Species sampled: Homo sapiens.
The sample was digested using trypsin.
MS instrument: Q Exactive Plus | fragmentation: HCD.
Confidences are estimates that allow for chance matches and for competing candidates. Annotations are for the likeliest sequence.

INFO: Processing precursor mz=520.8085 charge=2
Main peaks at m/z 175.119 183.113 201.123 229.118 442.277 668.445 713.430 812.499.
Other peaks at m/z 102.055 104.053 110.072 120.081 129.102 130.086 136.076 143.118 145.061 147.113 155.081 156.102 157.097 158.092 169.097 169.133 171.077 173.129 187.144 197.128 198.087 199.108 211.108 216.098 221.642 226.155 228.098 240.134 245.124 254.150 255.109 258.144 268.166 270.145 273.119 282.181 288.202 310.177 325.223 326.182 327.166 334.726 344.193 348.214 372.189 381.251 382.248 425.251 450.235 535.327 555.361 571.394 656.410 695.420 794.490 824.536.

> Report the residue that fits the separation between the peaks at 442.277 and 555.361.
The separation is 113.084, consistent with leucine or isoleucine (L/I) at residue mass 113.084.

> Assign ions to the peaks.
- 102.055: a1+
- 129.102: VG-CO internal
- 155.081: PG internal
- 157.097: VG internal
- 158.092: y1-NH3+
- 175.119: y1+
- 201.123: a2+
- 211.108: b2-H2O+
- 229.118: b2+
- 240.134: VGT-H2O internal
- 258.144: VGT internal
- 268.166: LPG internal
- 288.202: y2+
- 310.177: b3-H2O+
- 348.214: y7-H2O++
- 381.251: LPGL internal
- 425.251: y4-NH3+
- 442.277: y4+
- 555.361: y5+
- 656.410: y6+
- 695.420: y7-H2O+
- 713.430: y7+
- 794.490: y8-H2O+
- 812.499: y8+

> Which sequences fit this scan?
EVVGTLPGLR [almost certain, 99%]